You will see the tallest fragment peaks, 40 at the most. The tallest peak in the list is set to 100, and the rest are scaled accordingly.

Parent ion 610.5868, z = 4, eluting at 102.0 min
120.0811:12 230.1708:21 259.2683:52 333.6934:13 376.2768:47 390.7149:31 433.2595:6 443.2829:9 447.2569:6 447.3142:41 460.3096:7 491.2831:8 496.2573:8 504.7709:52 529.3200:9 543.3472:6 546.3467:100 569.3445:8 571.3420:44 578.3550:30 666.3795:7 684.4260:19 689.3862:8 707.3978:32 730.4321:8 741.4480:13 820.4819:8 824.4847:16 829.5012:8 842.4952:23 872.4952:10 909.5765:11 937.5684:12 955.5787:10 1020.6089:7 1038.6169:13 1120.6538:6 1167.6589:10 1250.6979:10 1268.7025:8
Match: [TMT6plex]-VNQIGTLTETFDAIEMAK[TMT6plex]
Certainty: very high, 99%
Other contenders: none found
Protein: Enolase (eno, P37869)
Position in protein: 340-357
Organism: Bacillus subtilis
Residues whose order the peaks leave open: V1-N2, T8-A13
Matched peaks:
120.0811 → imm. F
230.1708 → cleaved tag
376.2768 → y1
443.2829 → b2
447.3142 → y2
543.3472 → a3
571.3420 → b3
578.3550 → y3
684.4260 → b4
689.3862 → y4-H2O
707.3978 → y4
741.4480 → b5
820.4819 → y5
824.4847 → b6-H2O
842.4952 → b6
937.5684 → b7-H2O
955.5787 → b7
1038.6169 → b8-H2O
1167.6589 → b9-H2O
1268.7025 → b10-H2O

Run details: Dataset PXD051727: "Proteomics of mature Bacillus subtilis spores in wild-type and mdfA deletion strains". The sample derives from Bacillus subtilis PY79. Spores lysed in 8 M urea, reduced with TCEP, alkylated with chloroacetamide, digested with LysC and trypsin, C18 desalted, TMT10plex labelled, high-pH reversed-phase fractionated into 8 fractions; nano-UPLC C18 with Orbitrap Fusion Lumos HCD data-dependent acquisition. Conditions of this sample: strain: PY79; material: mature spores; extract: high pH reversed-phase peptide fraction; fraction: 5. Proteolysis: trypsin.